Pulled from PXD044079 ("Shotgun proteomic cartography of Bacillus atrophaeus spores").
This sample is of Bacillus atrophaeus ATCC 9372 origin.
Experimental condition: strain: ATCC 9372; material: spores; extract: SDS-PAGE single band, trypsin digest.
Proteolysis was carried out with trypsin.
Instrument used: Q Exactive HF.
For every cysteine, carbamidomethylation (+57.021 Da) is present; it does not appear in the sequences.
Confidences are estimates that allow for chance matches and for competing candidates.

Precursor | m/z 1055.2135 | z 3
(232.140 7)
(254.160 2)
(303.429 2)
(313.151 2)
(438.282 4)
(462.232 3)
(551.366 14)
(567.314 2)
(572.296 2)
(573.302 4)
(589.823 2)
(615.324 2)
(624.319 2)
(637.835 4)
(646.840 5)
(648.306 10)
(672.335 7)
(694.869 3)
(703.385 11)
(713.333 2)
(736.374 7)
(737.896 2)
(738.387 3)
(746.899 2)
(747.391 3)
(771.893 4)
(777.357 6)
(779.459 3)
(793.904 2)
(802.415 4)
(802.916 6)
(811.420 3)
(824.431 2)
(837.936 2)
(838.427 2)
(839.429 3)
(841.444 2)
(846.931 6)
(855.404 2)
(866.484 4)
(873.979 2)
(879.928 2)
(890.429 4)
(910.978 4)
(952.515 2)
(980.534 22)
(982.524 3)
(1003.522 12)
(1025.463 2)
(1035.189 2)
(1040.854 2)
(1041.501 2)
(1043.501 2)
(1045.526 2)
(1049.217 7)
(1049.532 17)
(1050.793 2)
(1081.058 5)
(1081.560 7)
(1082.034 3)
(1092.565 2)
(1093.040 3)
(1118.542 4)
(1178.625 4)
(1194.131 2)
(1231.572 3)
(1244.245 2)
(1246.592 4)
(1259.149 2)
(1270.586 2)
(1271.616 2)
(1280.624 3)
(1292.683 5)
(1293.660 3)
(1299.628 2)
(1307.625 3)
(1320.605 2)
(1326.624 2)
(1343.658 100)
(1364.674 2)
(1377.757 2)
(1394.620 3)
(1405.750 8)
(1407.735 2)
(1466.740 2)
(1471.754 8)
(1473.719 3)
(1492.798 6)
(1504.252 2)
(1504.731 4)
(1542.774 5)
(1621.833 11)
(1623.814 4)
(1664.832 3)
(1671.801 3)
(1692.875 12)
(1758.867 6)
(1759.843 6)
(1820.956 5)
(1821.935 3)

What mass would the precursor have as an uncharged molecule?
It is 3162.619 Da, since (m/z − 1.00728) × 3 gives that value.

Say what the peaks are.
* 1343.658 = y11
* 980.534 = b9
* 1049.532 = precursor-NH3+++
* 551.366 = b5
* 1003.522 = y8
* 1692.875 = b16
* 703.385 = b13++
* 1621.833 = b15
* 648.306 = y5
* 1405.750 = b13
* 1471.754 = y12
* 1081.560 = b20++ M+1
* 736.374 = y12++
* 1049.217 = precursor-H2O+++
* 672.335 = y11++
* 232.140 = y2
* 777.357 = y6
* 1492.798 = b14
* 1758.867 = y15
* 846.931 = b16++
* 802.916 = b15-NH3++
* 1081.058 = b20++
* 1292.683 = b12
* 1542.774 = y13
* 646.840 = b12++
* 1820.956 = b17
* 802.415 = b15-H2O++
* 1118.542 = y9
* 910.978 = b17++
* 637.835 = b12-H2O++
* 866.484 = b8
* 1178.625 = b11
* 890.429 = y7
* 771.893 = y13++
* 1246.592 = y10
* 438.282 = b4
* 462.232 = y4
* 811.420 = b15++
* 738.387 = b14-NH3++
* 1671.801 = y14
* 694.869 = b13-NH3++
* 779.459 = b7
* 1504.252 = y27++
* 838.427 = b16-NH3++
* 1326.624 = y11-NH3
* 567.314 = int PQDLI
* 589.823 = b11++
* 737.896 = b14-H2O++
* 1194.131 = b22++
* 313.151 = int NPT
* 1092.565 = y19++
* 746.899 = b14++
* 1377.757 = a13
* 1466.740 = b26++
* 837.936 = b16-H2O++
* 254.160 = b2
* 879.928 = y15++

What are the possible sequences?
RPAILPMSNPTNLSEAKPQDLIEWTEGR (confident, 99%)

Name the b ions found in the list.
b2, b4, b5, b7, b8, b9, b11, b12, b13, b14, b15, b16, b17, b20, b22 and b26.

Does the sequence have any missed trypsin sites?
There are none.